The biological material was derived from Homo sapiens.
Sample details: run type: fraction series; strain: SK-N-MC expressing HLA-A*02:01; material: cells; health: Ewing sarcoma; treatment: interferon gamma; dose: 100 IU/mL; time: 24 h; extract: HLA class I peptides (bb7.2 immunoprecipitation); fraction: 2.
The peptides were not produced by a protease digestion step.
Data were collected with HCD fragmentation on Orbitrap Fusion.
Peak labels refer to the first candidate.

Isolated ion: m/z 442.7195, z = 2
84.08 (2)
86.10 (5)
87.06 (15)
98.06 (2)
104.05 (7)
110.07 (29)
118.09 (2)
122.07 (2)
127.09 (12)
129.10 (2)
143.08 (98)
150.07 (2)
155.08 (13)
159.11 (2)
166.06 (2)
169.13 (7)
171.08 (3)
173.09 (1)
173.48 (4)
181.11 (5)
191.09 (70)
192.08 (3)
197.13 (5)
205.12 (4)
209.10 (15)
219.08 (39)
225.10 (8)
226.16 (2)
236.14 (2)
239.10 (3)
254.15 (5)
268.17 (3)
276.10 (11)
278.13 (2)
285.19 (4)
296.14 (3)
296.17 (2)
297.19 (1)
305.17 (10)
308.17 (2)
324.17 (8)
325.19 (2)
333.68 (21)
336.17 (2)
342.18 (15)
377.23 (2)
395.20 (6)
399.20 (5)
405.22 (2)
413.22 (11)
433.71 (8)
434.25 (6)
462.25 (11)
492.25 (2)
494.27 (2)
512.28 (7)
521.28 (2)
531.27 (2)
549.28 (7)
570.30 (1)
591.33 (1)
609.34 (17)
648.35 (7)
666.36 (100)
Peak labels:
  104.05 imm(M)
  110.07 imm(H)
  118.09 y1
  127.09 int. GP-CO
  155.08 int. GP
  169.13 int. PV-CO
  181.11 int. AH-CO
  191.09 a2
  197.13 int. PV
  205.12 y2
  209.10 int. AH
  219.08 b2
  225.10 int. HS
  254.15 int. GPV
  268.17 int. PVA
  276.10 b3
  278.13 int. AHS-H2O
  296.14 int. AHS
  296.17 y6-H2O²⁺
  305.17 y6²⁺
  308.17 int. VAH
  324.17 y3-H2O
  325.19 int. GPVA
  333.68 y7²⁺
  342.18 y3
  395.20 y4-H2O
  399.20 y8²⁺
  405.22 int. PVAH
  413.22 y4
  433.71 p-H2O²⁺
  492.25 int. PVAHS
  494.27 y5-H2O
  512.28 y5
  591.33 y6-H2O
  609.34 y6
  648.35 y7-H2O
  666.36 y7
Best candidate: SMGPVAHSV (confident, 99%)
Monoisotopic mass: 883.4222 Da
Error: +2.6 ppm
Explained intensity: 71%
Observed mass: 883.424 Da
Stretches of unproven order: none